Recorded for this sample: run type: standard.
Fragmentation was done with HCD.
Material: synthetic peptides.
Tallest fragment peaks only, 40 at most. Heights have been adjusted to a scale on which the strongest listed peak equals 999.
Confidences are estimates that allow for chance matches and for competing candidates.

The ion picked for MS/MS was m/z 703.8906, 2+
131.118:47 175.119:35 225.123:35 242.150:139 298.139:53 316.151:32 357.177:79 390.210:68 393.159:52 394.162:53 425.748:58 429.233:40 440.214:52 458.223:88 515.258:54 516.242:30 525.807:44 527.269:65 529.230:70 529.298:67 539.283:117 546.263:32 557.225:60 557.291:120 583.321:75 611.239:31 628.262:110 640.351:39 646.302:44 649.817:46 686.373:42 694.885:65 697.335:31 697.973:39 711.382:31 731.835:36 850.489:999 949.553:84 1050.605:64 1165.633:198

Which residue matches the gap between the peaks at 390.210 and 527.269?
Gap 137.059: histidine (H), residue mass 137.059.

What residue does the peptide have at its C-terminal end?
It is arginine (R).

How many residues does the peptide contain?
13 residues long.

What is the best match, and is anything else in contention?
LQDTVPLLHGASR (prob. 99%)

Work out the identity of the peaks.
850.49 [y8], 1165.63 [y11], 242.15 [b2], 557.29 [b5], 539.28 [b5-H2O], 458.22 [b4], 949.55 [y9], 357.18 [b3], 583.32 [y11 2+], 390.21 [y4], 529.30 [a5], 694.89 [p-H2O 2+], 527.27 [y5], 1050.61 [y10], 425.75 [y8 2+], 298.14 [DTV-H2O internal], 440.21 [b4-H2O], 525.81 [y10 2+], 640.35 [y6], 225.12 [b2-NH3], 175.12 [y1], 316.15 [DTV internal]

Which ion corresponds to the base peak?
Peak at m/z 850.489, assigned y8: the last 8 residues (PLLHGASR), charge 1+.

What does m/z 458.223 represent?
The signal at m/z 458.223 corresponds to b4, namely the first 4 residues (LQDT), charge 1+.